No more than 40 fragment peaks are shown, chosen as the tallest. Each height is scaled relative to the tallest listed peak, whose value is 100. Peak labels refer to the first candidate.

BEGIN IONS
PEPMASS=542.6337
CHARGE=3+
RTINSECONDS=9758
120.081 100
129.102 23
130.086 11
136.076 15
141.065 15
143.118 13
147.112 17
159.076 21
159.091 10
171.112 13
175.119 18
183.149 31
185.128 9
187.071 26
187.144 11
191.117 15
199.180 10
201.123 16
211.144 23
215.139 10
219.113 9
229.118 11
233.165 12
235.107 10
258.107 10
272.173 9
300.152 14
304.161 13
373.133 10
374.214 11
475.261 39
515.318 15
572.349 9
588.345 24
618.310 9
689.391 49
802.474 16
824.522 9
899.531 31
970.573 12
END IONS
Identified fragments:
  175.12 y1 +R
  374.21 y3 +AQ
  475.26 y4 +T
  588.35 y5 +L
  689.39 y6 +T
  802.47 y7 +L
  899.53 y8 +P
  970.57 y9 +A
  187.07 b2 +GE
  258.11 b3 +A
  373.13 b4 +D
  159.08 a2
  300.15 internal ADI
Likeliest peptide: GEADIAVAPLTLTAQR - very strong
Mass error: +0.5 ppm; Matched intensity: 39%; Cleavages seen: 11 of 15; Protein match: Glutamate receptor (si:ch211-251b21.1, B8JLR6); Location: 91-106; Species: Danio rerio

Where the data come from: Sample species: Danio rerio. Sample details: material: whole brain homogenate. Proteolysis was carried out with trypsin. Measured on Q Exactive.